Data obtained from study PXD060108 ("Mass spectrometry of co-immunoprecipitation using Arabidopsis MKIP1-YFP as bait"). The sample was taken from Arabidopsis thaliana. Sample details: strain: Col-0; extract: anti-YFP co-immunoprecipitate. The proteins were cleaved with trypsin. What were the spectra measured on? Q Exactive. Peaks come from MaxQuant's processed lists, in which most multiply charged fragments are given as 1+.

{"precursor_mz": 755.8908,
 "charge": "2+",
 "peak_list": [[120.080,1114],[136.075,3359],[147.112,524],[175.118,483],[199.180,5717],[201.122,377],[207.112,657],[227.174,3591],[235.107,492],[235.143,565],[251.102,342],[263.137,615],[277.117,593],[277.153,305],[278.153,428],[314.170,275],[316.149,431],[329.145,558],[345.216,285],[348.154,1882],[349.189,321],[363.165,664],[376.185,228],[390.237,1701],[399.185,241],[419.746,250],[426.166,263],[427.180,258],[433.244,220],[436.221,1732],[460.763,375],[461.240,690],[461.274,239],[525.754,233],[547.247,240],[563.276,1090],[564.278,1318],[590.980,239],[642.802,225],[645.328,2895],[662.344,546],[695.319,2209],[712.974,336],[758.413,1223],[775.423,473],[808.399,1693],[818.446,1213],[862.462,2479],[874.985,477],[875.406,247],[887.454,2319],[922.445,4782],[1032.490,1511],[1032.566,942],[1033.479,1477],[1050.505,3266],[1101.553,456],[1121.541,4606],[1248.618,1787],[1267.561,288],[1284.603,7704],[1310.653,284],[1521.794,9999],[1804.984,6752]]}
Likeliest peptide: LIYAQNLMQSAMK 99%
Mods: none
Chemical formula: C66H111N17O19S2
Monoisotopic mass: 1509.7684 Da
Precursor mass error: -0.9 ppm
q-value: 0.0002
Neutral mass: 1509.767 Da
Stretches of unproven order: none
Matched peaks: Y immonium 136.075, y1 147.112, a2 199.180, int. YA-CO 207.112, b2 227.174, int. YA 235.107, int. IY 277.153, y2 278.153, y3 349.189, int. YAQ 363.165, b3 390.237, y4 436.221, b4 461.274, y9(2+) 525.754, y5-NH3 547.247, y5 564.278, y11(2+) 642.802, y6 695.319, y7 808.399, y8 922.445, y9-H2O 1032.490, y9-NH3 1033.479, y9 1050.505, y10 1121.541, y11 1284.603